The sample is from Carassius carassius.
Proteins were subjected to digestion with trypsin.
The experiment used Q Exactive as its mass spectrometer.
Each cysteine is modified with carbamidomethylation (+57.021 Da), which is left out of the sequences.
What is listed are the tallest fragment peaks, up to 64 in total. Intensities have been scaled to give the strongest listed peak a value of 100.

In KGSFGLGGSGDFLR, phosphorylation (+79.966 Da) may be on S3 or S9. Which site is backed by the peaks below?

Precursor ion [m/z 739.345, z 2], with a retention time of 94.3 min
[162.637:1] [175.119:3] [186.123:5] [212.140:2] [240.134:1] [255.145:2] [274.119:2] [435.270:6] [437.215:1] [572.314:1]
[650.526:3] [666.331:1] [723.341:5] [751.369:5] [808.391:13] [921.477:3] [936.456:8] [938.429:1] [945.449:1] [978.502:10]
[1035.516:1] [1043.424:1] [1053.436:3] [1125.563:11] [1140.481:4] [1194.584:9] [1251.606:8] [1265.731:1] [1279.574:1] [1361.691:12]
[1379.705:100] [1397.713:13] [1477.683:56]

Result: site S3, KGS(ph)FGLGGSGDFLR. What is seen for y(8) at 808.391, y(10) at 978.502 and y(11) at 1125.563 fits S3 and does not fit S9.

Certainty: high
Ions assigned: 175.12 is y(1) +R | 435.27 is y(3) +FL | 751.37 is y(7) | 808.39 is y(8) +G | 921.48 is y(9) +L | 978.50 is y(10) +G | 1125.56 is y(11) +F | 186.12 is b(2) +KG | 1043.42 is b(11) | 1194.58 is y(12)-H3PO4 | 1251.61 is y(13)-H3PO4 | 255.15 is b(3)-H3PO4 | 572.31 is b(6)-H3PO4 | 945.45 is b(11)-H3PO4 | 1477.68 is parent